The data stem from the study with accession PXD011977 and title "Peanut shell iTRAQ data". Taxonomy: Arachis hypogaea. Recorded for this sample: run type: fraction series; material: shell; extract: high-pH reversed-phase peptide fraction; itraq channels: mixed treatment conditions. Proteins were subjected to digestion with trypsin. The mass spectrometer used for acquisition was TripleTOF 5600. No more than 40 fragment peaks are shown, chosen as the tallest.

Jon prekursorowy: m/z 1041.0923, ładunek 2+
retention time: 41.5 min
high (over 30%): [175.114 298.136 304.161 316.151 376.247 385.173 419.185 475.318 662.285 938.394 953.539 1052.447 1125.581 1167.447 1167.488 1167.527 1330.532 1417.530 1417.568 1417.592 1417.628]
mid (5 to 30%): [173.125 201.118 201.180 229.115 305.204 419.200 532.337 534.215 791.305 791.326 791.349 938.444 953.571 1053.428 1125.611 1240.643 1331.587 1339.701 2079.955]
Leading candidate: [iTRAQ8plex]-AVGPIVDGDAVVTFNFR
Assignment confidence: 90%
PTMs: an iTRAQ 8-plex tag on the N-terminus
Elemental formula: C88[13C]7H149N24[15N]O27
Intensity explained: 21%
Bond coverage: 5 of 16
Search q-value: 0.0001
Annotation: {"b1": 376.247, "b2": 475.318, "y10": 1125.581, "y8": 953.539, "y3-NH3": 419.200, "b3": 532.337}